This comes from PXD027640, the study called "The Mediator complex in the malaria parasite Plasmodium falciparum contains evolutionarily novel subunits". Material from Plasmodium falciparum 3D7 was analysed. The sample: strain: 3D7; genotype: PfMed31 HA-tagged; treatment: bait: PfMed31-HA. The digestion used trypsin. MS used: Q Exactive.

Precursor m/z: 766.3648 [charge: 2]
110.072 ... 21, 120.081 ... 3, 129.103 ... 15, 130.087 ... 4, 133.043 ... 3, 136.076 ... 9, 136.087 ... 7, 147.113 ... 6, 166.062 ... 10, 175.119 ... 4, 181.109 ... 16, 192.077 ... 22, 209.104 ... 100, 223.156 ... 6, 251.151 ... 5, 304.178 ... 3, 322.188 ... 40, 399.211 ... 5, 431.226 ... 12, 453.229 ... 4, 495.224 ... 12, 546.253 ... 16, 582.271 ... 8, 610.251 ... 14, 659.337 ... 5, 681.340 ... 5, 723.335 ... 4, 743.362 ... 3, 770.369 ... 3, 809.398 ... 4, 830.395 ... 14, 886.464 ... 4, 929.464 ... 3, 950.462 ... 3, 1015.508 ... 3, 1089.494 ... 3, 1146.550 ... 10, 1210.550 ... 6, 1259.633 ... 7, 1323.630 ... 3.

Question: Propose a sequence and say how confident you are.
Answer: {"AHIMEVQIN[+0.9840]GGSM[+15.9949]K": "high"}

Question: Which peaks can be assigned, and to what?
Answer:
y1 147.113
y5 495.224
y6 610.251
y7 723.335
y9 950.462
y11 1210.550
y12 1323.630
b2 209.104
b3 322.188
b4 453.229
b5 582.271
b6 681.340
b7 809.398
y1-H2O 129.103
y1-NH3 130.087
y5-CH4SO 431.226
y6-CH4SO 546.253
y7-CH4SO 659.337
y9-CH4SO 886.464
y10-CH4SO 1015.508
y11-CH4SO 1146.550
y12-CH4SO 1259.633
b3-H2O 304.178
a2 181.109
internal-HI-CO 223.156
internal-HI 251.151
immonium H 110.072

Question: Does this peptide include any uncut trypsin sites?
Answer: It has none.

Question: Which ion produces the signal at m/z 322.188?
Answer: m/z 322.188, ion b3, the first 3 residues (AHI), charge 1+.

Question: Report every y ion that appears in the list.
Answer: y1, y5, y6, y7, y9, y11 and y12.

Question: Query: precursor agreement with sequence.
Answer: Calc. m/z 766.3658, error -1.3 ppm.